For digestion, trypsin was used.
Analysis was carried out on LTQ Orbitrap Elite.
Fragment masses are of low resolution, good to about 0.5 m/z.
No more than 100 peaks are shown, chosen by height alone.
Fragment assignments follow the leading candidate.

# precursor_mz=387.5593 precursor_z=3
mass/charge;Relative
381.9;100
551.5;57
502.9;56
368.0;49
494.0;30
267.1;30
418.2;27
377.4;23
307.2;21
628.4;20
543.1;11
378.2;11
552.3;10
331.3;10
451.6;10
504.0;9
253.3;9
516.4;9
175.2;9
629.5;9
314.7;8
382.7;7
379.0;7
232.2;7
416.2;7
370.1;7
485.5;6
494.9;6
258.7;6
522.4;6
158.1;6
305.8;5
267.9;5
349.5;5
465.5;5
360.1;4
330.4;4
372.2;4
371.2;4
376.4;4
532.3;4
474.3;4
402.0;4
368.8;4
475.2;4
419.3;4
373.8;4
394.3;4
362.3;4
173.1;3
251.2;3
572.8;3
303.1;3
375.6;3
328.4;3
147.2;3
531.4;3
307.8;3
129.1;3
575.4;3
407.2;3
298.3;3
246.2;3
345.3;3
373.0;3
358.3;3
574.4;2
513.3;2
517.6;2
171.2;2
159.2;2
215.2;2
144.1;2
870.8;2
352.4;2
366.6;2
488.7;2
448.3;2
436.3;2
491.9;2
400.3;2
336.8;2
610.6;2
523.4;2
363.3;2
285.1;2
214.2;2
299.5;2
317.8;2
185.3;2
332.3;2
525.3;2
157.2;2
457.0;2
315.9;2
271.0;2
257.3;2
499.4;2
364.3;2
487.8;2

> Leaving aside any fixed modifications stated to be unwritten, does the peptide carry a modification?
No, there is none to report.

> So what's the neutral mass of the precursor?
1159.656 Da. Working: subtract the proton mass 1.00728 from the m/z, then multiply by 3.

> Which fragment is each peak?
y1 175.2, y2 232.2, y3 331.3, y4 418.2, y5 531.4, y6 628.4, y6^2 314.7, y8^2 474.3, y9^2 502.9, b4^2 267.1, b9^2 494.0, b4-NH3 516.4, a1 129.1, b5-NH3^2 or b5-H2O^2 307.2, p-H2O^3 381.9, y4 isotope 419.3, y6 isotope 629.5

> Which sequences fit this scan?
RGYRPLSVGR, 99%

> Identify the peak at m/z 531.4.
m/z 531.4 corresponds to y5, i.e. the last 5 residues (LSVGR), charge 1+.

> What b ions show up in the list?
b4 and b9.

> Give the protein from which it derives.
SAM-dependent MTase RsmB/NOP-type domain-containing protein (Tb11.01.8230, Q381D3), residues 1053 to 1062.

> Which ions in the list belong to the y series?
y1, y2, y3, y4, y5, y6, y8 and y9.